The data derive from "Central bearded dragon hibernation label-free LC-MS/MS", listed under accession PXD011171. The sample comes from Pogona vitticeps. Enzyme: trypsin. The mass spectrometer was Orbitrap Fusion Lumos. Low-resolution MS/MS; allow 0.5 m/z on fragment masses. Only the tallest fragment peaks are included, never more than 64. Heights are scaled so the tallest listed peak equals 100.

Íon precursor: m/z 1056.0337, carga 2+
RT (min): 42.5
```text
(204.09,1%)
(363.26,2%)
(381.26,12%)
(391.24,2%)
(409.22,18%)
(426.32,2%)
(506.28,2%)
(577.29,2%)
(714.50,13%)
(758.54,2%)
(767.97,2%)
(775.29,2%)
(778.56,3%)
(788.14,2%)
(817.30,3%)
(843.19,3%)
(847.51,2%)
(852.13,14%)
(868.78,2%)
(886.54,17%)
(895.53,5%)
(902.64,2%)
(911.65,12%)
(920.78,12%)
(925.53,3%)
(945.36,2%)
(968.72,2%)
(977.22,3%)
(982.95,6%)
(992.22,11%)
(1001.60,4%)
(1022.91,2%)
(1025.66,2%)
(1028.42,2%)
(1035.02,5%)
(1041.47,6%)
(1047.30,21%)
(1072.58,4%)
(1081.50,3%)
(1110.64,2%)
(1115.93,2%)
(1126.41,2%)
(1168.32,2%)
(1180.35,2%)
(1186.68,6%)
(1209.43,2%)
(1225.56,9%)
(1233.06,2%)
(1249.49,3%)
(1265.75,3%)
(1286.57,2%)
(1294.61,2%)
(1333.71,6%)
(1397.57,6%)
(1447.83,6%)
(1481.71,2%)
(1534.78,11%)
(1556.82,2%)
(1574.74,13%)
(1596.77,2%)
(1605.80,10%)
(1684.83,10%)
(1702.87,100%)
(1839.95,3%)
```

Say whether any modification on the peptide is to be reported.
No modification to report.

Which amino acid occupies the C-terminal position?
It is lysine (K).

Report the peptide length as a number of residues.
20 residues.

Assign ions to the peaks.
y6: 714.50
y8 +GD: 886.54
y9 +D: 1001.60
y10 +A: 1072.58
y11 +N: 1186.68
y12 +F: 1333.71
y13 +N: 1447.83
y14 +S: 1534.78
y15 +A: 1605.80
y16 +P: 1702.87
y16++: 852.13
y17 +H: 1839.95
y17++: 920.78
y18++ +I: 977.22
b4: 409.22
b5 +P: 506.28
b6 +A: 577.29
b8 +SN: 778.56
b9 +F: 925.53
b11 +NA: 1110.64
b12 +D: 1225.56
b14 +GD: 1397.57
b16 +AQ: 1596.77
b19++ +VLR: 982.95
y16-H2O: 1684.83
y17-H2O++: 911.65
b4-H2O: 391.24
a4: 381.26
parent-H2O++: 1047.30

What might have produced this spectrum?
1. GTIHPASNFNADGDAQVLRK (0.99)

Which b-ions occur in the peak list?
b4, b5, b6, b8, b9, b11, b12, b14, b16 and b19.